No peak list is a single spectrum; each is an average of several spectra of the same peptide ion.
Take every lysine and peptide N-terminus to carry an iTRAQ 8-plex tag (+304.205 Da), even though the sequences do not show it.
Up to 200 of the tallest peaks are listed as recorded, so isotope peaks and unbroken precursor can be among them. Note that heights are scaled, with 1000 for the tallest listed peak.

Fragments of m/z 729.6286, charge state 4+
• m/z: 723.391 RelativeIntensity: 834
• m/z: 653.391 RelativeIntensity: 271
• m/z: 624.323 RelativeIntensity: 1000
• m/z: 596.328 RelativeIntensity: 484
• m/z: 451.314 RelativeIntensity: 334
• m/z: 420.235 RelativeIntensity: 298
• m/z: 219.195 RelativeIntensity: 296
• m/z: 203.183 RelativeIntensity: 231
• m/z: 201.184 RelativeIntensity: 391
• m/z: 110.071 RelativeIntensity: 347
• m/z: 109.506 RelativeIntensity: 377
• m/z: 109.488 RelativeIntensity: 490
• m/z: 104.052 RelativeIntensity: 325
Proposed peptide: DGFVMGEGAGVLVMESLEHAMK (prob. 60%) or something else (prob. 40%)
Peaks accounted for: 104.052 (M immonium) | 110.071 (H immonium) | 420.235 (b(1)) | 451.314 (y(1)) | 596.328 (a(3)) | 624.323 (b(3)) | 653.391 (y(3)) | 723.391 (b(4))

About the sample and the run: Organism of origin: Arabidopsis thaliana. Fragmentation was carried out by HCD.